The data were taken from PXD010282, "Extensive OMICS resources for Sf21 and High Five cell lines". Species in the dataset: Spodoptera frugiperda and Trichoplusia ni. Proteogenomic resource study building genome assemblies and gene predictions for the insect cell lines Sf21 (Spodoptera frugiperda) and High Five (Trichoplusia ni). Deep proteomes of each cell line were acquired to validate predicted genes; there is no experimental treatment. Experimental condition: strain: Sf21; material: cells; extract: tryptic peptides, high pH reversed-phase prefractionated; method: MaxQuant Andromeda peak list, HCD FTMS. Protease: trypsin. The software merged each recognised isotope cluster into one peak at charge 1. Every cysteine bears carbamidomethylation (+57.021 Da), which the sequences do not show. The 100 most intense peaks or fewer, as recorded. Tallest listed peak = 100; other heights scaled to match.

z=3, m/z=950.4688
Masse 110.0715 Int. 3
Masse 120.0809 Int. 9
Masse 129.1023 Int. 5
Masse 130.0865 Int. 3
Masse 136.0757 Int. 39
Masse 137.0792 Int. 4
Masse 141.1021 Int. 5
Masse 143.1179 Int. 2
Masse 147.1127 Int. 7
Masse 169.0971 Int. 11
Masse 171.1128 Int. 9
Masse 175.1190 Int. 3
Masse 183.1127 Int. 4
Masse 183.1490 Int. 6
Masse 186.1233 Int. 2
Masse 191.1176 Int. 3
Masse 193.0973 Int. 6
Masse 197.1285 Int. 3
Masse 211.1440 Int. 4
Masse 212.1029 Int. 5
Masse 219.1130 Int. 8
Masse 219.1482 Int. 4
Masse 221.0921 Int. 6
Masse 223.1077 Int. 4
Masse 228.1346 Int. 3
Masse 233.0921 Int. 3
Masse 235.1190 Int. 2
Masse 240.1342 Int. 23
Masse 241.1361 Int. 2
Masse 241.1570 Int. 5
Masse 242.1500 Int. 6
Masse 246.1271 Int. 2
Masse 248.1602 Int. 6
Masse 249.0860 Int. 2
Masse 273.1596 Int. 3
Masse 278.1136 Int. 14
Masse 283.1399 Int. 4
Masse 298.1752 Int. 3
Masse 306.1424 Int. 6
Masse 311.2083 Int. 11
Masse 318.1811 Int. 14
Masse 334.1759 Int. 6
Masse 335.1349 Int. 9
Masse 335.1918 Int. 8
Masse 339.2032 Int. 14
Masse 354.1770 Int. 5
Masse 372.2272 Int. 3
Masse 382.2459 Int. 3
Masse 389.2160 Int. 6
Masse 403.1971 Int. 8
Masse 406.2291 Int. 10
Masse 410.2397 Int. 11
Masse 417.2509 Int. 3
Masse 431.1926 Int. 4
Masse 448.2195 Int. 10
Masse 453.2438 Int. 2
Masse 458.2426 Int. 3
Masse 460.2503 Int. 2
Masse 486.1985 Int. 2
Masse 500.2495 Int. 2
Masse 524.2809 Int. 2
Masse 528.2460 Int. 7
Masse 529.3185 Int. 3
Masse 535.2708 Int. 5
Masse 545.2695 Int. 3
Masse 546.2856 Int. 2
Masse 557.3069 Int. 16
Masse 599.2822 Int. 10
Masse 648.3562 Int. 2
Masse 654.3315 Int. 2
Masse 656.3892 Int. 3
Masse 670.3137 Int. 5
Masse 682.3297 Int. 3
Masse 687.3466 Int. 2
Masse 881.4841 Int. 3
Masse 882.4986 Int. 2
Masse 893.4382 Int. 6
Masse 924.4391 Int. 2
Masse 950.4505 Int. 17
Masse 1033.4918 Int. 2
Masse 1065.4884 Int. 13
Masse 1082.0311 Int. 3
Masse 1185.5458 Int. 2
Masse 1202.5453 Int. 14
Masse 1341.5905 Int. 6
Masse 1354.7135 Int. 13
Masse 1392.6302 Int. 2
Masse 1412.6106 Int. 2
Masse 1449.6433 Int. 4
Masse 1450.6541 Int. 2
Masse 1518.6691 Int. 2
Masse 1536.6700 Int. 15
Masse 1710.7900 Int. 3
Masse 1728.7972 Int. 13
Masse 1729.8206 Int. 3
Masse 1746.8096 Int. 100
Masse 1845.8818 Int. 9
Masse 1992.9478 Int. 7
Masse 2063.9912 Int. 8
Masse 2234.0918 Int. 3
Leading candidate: IGYNPAAVAFVPISGW(kyn)HGDNMLEASTK
Assignment confidence: strong, 90%
Could also be: n/a
PTMs: oxidation to kynurenine on W16
Precursor error: -0.3 ppm
Explained intensity: 79%
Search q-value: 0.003
Observed mass: 2848.385 Da
Identified fragments: 110.0715: H immonium, 120.0809: F immonium, 129.1023: y1-H2O, 130.0865: y1-NH3, 136.0757: Y immonium, 137.0792: Y immonium isotope, 141.1021: internal-PA-CO, 143.1179: a2, 147.1127: y1, 169.0971: internal-PA, 171.1128: b2, 183.1490: internal-PI-CO, 191.1176: internal-AF-CO, 193.0973: internal-GY-CO, 197.1285: internal-VP, 211.1440: internal-PI, 212.1029: internal-NP, 219.1130: internal-AF, 221.0921: internal-GY, 240.1342: internal-PAA, 241.1361: internal-PAA isotope, 242.1500: internal-AAV, 248.1602: y2, 278.1136: internal-YN, 283.1399: internal-NPA, 298.1752: internal-PIS, 318.1811: internal-VAF, 334.1759: b3, 335.1349: internal-GYN, 335.1918: y3, 339.2032: internal-PAAV, 354.1770: internal-NPAA, 389.2160: internal-AVAF, 406.2291: y4, 410.2397: internal-PAAVA, 417.2509: internal-VAFV, 431.1926: b4-NH3, 448.2195: b4, 528.2460: b5-NH3, 535.2708: y5, 545.2695: b5, 557.3069: internal-PAAVAF, 599.2822: b6-NH3, 648.3562: y6, 670.3137: b7-NH3, 682.3297: internal-PISGW(kyn)H, 687.3466: b7, 893.4382: y8, 1065.4884: y10, 1082.0311: y20 2+, 1202.5453: y11, 1392.6302: y12, 1449.6433: y13, 1450.6541: y13 isotope, 1518.6691: y14-H2O, 1536.6700: y14, 1728.7972: y16-H2O, 1746.8096: y16, 1845.8818: y17, 1992.9478: y18, 2063.9912: y19, 2234.0918: y21